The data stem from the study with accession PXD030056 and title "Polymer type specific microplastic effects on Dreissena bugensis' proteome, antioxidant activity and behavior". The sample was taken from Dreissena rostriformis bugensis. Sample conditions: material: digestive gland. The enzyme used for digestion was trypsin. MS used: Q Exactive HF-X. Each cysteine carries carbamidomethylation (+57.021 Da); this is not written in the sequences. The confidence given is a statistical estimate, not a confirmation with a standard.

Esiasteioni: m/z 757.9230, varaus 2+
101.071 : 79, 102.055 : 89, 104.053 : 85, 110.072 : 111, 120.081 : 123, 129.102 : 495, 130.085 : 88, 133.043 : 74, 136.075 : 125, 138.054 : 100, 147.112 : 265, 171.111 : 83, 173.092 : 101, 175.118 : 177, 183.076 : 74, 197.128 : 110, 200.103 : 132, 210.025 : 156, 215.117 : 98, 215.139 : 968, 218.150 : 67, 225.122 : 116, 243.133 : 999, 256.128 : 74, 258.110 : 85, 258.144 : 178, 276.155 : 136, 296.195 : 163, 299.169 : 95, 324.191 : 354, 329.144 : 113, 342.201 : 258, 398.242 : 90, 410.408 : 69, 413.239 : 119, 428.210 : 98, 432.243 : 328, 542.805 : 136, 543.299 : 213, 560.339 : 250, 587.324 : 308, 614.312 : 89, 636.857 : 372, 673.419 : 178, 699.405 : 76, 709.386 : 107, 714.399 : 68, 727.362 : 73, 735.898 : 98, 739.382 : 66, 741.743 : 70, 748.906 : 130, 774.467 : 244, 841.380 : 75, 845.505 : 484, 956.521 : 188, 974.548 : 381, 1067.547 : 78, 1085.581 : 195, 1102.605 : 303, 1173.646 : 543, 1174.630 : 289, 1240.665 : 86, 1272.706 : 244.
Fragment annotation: 147.112 -> y(1) +K, 276.155 -> y(2) +E, 432.243 -> y(4) +GV, 560.339 -> y(5) +K, 673.419 -> y(6) +L, 774.467 -> y(7) +T, 845.505 -> y(8) +A, 974.548 -> y(9) +E, 1102.605 -> y(10) +Q, 1173.646 -> y(11) +A, 587.324 -> y(11)²⁺, 1272.706 -> y(12) +V, 636.857 -> y(12)²⁺, 243.133 -> b(2) +EI, 342.201 -> b(3) +V, 413.239 -> b(4) +A, 129.102 -> y(1)-H2O, 130.085 -> y(1)-NH3, 258.144 -> y(2)-H2O, 1085.581 -> y(10)-NH3, 542.805 -> y(10)-H2O²⁺, 543.299 -> y(10)-NH3²⁺, 225.122 -> b(2)-H2O, 324.191 -> b(3)-H2O, 102.055 -> a(1), 215.139 -> a(2), 171.111 -> internal-VA, 173.092 -> internal-AT, 200.103 -> internal-AQ, 258.110 -> internal-QE, 299.169 -> internal-VAQ, 329.144 -> internal-AQE, 428.210 -> internal-VAQE, 101.071 -> imm Q
Proposed peptides:
  EIVAQEATLKGVEK: 0.99
Error: -2.5 ppm
Backbone bonds with an ion: 11 of 13
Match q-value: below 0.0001
Protein match: Thymosin beta (DPMN_113171, A0A9D4KH13)
Measured neutral mass: 1513.831 Da
Stretches of unproven order: E1-I2, G11-V12